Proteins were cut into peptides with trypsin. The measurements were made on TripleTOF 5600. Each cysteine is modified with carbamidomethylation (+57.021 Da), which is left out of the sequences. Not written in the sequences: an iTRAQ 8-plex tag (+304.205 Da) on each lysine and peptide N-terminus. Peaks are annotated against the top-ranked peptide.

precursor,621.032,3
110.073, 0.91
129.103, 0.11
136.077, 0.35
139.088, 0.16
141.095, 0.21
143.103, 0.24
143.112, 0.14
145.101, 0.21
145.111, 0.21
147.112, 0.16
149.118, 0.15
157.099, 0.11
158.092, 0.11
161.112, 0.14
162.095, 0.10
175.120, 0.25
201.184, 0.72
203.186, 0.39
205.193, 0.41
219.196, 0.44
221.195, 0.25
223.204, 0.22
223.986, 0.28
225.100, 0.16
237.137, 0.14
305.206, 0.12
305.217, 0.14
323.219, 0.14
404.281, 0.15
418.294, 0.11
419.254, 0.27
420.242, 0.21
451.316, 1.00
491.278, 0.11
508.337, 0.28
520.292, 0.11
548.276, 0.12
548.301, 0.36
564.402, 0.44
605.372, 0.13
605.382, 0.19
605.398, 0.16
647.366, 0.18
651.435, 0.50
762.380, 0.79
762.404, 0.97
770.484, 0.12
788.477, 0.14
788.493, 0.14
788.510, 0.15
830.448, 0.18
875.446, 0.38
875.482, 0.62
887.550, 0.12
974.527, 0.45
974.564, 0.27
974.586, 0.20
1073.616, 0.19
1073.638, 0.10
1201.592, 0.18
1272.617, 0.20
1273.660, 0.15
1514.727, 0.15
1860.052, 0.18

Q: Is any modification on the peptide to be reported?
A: No, none.

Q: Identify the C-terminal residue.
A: K, lysine.

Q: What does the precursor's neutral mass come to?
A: M = (m/z − 1.00728) × 3 = 1860.074 Da.

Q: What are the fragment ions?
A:
immonium H	110.073
b1	419.254
y1	451.316
b2	548.301
y2	564.402
b3	647.366
y3	651.435
b4	762.404
y4-H2O	770.484
y4	788.493
b5	875.482
y5	887.550
b6	974.564
b7	1073.616

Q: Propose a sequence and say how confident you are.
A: NEVDLVVHSLK
Chance of being right: 90%

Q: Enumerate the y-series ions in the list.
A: y1, y2, y3, y4 and y5.

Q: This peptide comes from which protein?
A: Porphobilinogen deaminase (HMBS, D3W810), residues 88 to 98.

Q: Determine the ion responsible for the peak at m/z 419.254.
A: Ion b1 is the peak at m/z 419.254: the first residue (N), charge 1+.

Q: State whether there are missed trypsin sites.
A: The peptide contains none.